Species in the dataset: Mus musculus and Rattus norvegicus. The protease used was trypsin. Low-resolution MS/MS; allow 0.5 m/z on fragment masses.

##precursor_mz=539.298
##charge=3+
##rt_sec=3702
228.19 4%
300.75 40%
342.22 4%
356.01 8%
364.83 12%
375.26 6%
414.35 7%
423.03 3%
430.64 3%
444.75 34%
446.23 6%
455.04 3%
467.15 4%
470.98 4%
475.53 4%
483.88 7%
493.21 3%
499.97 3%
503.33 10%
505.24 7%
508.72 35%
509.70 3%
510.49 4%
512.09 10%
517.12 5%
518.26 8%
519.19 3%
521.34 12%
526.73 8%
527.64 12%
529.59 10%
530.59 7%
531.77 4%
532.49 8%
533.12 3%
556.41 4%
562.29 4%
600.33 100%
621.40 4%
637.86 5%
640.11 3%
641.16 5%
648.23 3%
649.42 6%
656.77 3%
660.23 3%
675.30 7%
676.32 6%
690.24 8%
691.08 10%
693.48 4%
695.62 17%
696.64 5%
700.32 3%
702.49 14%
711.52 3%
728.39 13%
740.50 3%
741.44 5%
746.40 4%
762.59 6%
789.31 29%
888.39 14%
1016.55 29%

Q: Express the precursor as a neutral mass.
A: 1614.872 Da, found by subtracting 1.00728 from the m/z and multiplying the difference by 3.

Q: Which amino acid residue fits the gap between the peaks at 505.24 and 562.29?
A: The residue mass of glycine (G) is 57.02, which matches the gap of 57.05.

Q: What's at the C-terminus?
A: Arginine, i.e. R.

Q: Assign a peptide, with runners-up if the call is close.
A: LVEYGGGLVQPGASLR (0.99)

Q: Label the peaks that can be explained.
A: 300.75 y6 2+, 342.22 b3, 364.83 y7 2+, 375.26 y3, 414.35 y8 2+, 444.75 b9 2+, 446.23 y4, 503.33 y5, 505.24 b4, 508.72 b10 2+, 527.64 y11 2+, 556.41 y12 2+, 562.29 b5, 600.33 y6, 621.40 b13 2+, 637.86 y13 2+, 702.49 y14 2+, 728.39 y7, 789.31 b8, 888.39 b9, 1016.55 b10

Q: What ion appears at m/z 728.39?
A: You are looking at y7 at m/z 728.39, which corresponds to the last 7 residues (QPGASLR), charge 1+.

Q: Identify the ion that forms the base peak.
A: m/z 600.33 is y6: the last 6 residues (PGASLR), charge 1+.

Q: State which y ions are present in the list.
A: y3, y4, y5, y6, y7, y8, y11, y12, y13 and y14.

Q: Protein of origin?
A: Ig-like domain-containing protein (ENSRNOG00000065040, A0A8I6A7R6, Rattus norvegicus), residues 23 to 38 (other genes whose proteins hold it: 1).